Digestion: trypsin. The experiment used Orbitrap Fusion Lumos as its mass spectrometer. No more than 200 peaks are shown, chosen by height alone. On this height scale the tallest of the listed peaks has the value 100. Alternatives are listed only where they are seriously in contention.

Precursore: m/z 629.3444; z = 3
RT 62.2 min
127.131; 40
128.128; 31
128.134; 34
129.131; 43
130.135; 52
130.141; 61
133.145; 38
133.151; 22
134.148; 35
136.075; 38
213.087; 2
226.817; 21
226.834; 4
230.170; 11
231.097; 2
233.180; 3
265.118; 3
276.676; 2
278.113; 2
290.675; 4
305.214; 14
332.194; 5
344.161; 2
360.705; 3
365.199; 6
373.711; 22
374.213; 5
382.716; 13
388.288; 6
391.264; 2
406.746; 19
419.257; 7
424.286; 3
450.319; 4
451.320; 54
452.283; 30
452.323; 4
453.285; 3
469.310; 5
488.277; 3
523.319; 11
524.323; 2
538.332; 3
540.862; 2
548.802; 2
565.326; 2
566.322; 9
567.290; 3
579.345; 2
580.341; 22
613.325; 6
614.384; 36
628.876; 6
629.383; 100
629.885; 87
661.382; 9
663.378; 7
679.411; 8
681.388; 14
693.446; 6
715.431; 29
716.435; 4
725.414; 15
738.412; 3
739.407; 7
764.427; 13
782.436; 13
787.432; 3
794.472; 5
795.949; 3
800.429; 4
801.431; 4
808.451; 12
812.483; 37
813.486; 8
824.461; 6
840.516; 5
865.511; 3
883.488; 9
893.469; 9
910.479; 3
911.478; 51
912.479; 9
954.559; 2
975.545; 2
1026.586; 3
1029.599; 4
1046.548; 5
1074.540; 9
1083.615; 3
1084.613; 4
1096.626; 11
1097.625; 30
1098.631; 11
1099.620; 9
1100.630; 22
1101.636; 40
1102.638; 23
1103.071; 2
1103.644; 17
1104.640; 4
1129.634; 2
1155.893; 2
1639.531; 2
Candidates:
1) [TMTpro]-FQTTEYPTYK[TMTpro] (secure, 99%)
Elemental formula: C76[13C]14H134N14[15N]4O25 | Precursor error: -0.3 ppm | Share of listed intensity explained: 56% | Bonds covered: 9 of 9 | Neutral mass: 1885.011 Da | Order not fixed by the main ion series: none
Interpreted peaks: [(451.320, "y1"), (614.384, "y2"), (715.431, "y3"), (812.483, "y4"), (406.746, "y4++"), (975.545, "y5"), (488.277, "y5++"), (452.283, "b1"), (580.341, "b2"), (681.388, "b3"), (782.436, "b4"), (911.478, "b5"), (1074.540, "b6"), (794.472, "y4-H2O"), (663.378, "b3-H2O"), (764.427, "b4-H2O"), (893.469, "b5-H2O"), (424.286, "a1"), (883.488, "a5"), (1046.548, "a6"), (213.087, "TE-H2O internal"), (231.097, "TE internal"), (265.118, "TY internal"), (136.075, "Imm-Y"), (305.214, "intact tag"), (127.131, "tag reporter"), (128.128, "tag reporter"), (128.134, "tag reporter"), (129.131, "tag reporter"), (130.135, "tag reporter"), (130.141, "tag reporter"), (133.145, "tag reporter"), (133.151, "tag reporter"), (134.148, "tag reporter"), (452.323, "y1 13C"), (453.285, "b1 13C"), (716.435, "y3 13C"), (813.486, "y4 13C"), (912.479, "b5 13C")]